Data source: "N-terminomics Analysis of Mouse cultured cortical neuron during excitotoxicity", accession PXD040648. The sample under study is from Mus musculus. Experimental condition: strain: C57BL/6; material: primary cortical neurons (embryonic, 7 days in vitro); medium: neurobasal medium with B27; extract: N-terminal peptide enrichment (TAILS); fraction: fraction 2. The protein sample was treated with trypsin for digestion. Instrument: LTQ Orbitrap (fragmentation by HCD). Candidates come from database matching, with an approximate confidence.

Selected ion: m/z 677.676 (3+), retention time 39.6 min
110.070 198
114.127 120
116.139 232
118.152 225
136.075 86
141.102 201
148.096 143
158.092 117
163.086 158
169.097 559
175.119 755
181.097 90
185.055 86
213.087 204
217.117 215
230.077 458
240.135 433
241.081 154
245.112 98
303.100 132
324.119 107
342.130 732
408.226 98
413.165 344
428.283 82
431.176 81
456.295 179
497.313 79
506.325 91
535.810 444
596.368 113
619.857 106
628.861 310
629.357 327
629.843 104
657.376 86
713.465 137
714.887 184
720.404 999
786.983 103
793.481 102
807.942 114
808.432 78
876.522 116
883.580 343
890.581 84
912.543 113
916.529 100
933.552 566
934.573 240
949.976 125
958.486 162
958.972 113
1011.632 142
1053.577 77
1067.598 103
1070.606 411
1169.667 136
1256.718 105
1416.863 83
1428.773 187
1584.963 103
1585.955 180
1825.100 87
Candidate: (+28.03)-SEGDSVGDSVHGK(+28.03)PSVVYR
Estimated probability: 0.90
PTMs: dimethylation on the N-terminus and dimethylation on K13
Calculated mass: 2030.0069 Da
Matched intensity: 45%
Backbone bonds with an ion: 11 of 18
Taxon: Mus musculus
Observed mass: 2030.006 Da
Order taken from the database: G3-D4, S5-V6, G7-D8, P14-Y18
Interpreted peaks: 110.07 [Imm-H], 136.08 [Imm-Y], 158.09 [y(1)-NH3], 175.12 [y(1)], 217.12 [a(2)], 245.11 [b(2)], 535.81 [y(9)^2], 619.86 [y(11)-H2O^2], 628.86 [y(11)^2], 629.36 [y(11)^2+i], 714.89 [y(13)^2], 720.40 [y(6)], 807.94 [y(15)^2], 876.52 [y(7)], 916.53 [y(8)-NH3], 933.55 [y(8)], 949.98 [y(18)-NH3^2], 958.49 [y(18)^2], 1053.58 [y(9)-NH3], 1070.61 [y(9)], 1169.67 [y(10)], 1256.72 [y(11)], 1428.77 [y(13)]